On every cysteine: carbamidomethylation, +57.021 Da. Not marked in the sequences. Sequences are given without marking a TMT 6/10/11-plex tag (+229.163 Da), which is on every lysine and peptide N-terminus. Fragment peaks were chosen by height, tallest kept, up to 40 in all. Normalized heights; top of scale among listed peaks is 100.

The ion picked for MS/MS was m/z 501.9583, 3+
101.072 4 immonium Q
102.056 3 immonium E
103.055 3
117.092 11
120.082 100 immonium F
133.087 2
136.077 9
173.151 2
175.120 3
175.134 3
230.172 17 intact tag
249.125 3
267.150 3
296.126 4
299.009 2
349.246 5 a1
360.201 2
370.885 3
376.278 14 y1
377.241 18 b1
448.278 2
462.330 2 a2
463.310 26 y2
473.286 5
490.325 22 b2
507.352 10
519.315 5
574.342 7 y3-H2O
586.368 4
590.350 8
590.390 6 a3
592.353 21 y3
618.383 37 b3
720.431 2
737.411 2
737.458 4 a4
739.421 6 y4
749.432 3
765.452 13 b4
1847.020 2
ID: FLQFFESK
P(correct): 99%
Runners-up: none close
PTMs: only the fixed ones; Calculated monoisotopic mass: 1502.8539 Da; Mass error: -0.5 ppm; Share of listed intensity explained: 77%; Backbone bonds with an ion: 7 of 7; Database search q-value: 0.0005; Taxon: Cupriavidus necator; Observed mass: 1502.853 Da; Order not fixed by the main ion series: none

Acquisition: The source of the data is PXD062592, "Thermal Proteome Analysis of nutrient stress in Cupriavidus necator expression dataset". The material is from Cupriavidus necator H16. Protease for the digest: trypsin. Mass spectrometer: Q Exactive. Charge deconvolution was applied to those fragments whose charge was readable.